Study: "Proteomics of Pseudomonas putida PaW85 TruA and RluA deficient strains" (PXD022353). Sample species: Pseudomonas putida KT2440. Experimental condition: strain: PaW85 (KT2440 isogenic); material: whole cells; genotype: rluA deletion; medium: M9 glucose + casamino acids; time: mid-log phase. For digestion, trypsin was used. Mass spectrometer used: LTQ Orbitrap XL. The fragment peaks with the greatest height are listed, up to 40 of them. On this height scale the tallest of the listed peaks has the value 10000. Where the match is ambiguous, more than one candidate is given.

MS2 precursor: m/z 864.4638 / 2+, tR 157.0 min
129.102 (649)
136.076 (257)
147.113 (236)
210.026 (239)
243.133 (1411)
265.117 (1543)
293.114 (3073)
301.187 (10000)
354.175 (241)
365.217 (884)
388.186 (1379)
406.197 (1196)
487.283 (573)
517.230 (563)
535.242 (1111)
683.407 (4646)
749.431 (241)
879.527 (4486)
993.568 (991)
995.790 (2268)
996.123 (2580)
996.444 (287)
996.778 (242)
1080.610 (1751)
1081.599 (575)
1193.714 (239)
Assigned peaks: 147.113 y(1) +K | 301.187 y(3) +PG | 487.283 y(5) +SV | 683.407 y(7) +PV | 879.527 y(9) +PV | 993.568 y(10) +N | 1080.610 y(11) +S | 293.114 b(2) +EY | 406.197 b(3) +I | 535.242 b(4) +E | 129.102 y(1)-H2O | 388.186 b(3)-H2O | 517.230 b(4)-H2O | 265.117 a(2) | 243.133 int. IE | 136.076 imm. Y
Shortlist:
1. EYIELSNPVPVSVPGK	0.95
2. EYLELSNPVPVSVPGK	0.05
Elemental formula: C79H126N18O25 | Mass error: -0.6 ppm | Intensity explained: 81% | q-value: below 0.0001 | Protein: Thiol:disulfide interchange protein (dsbA, Q88RK2) | Organism: Pseudomonas putida | Neutral mass: 1726.913 Da | Order not fixed by the main ion series: E1-Y2, P8-V9, P10-V11, S12-V13, P14-G15